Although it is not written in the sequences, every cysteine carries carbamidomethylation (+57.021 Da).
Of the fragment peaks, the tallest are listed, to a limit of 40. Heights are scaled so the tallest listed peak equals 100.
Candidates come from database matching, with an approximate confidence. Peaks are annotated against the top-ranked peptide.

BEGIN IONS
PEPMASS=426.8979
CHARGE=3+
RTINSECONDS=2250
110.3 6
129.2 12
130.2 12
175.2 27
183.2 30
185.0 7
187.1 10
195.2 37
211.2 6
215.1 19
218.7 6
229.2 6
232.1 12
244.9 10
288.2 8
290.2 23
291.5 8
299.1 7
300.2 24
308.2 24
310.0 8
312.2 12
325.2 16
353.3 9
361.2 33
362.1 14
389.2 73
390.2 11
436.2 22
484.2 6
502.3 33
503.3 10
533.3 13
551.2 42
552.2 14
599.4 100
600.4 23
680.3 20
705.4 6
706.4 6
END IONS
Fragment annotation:
mz,ion
175.2,y1
195.2,b2 or y3^2
218.7,b4^2
288.2,y2
290.2,b3-H2O
300.2,y5^2
308.2,b3
389.2,y3
390.2,y3 13C
436.2,b4
484.2,y4-H2O
502.3,y4
503.3,y4 13C
551.2,b5
552.2,b5 13C
599.4,y5
600.4,y5 13C
680.3,b6
Matches:
* HGLQDEPITIR (0.99)
PTMs: none | Theoretical neutral mass: 1277.6728 Da | Error: -0.7 ppm | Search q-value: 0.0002 | Source protein: Sulfite reductase [NADPH] hemoprotein beta-component (cysI, A9W4X6) | Protein positions: 500-510 | Taxon: Methylorubrum extorquens | Neutral mass: 1277.672 Da | Order not fixed by the main ion series: H1-L3

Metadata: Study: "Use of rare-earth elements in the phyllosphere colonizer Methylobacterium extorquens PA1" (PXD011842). The sample derives from Methylorubrum extorquens PA1. Sample conditions: strain: PA1; material: bacterial cells. Digest: trypsin. How were the spectra acquired? On Orbitrap Fusion, using HCD. Expect fragment mass errors of up to 0.5 m/z.